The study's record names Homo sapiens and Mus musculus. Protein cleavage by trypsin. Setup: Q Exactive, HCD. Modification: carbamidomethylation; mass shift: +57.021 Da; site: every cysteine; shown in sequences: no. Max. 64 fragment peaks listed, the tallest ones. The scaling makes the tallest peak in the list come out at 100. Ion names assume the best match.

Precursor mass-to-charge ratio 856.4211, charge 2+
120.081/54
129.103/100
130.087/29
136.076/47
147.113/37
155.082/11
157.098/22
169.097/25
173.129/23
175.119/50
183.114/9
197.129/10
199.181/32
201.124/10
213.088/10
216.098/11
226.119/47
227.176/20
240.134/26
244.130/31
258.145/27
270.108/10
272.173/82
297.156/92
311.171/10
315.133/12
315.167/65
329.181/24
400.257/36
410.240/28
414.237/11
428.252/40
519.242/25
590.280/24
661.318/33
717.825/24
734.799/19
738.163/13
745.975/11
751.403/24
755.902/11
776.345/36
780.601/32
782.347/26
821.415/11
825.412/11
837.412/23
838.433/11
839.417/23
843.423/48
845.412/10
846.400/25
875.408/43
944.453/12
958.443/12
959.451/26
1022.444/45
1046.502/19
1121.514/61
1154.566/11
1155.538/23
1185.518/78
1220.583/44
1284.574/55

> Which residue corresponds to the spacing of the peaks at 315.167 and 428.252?
The separation is 113.085, consistent with leucine or isoleucine (L/I) at residue mass 113.084.

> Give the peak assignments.
129.103 = a2 | 130.087 = y1-NH3 | 136.076 = immonium Y | 147.113 = y1 | 157.098 = b2 | 226.119 = b3-H2O | 244.130 = b3 | 258.145 = y2-H2O | 297.156 = b4-H2O | 315.133 = int. ADQ | 315.167 = b4 | 400.257 = a5 | 410.240 = b5-H2O | 428.252 = b5 | 519.242 = y4 | 590.280 = y5 | 661.318 = y6 | 776.345 = y7 | 837.412 = b8 | 875.408 = y8 | 958.443 = y9-CH4SO | 1022.444 = y9 | 1121.514 = y10-CH4SO | 1185.518 = y10 | 1220.583 = y11-CH4SO | 1284.574 = y11

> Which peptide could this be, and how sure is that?
#1 GVSAIVYM[Oxidation]VDAADQEK, probability 90%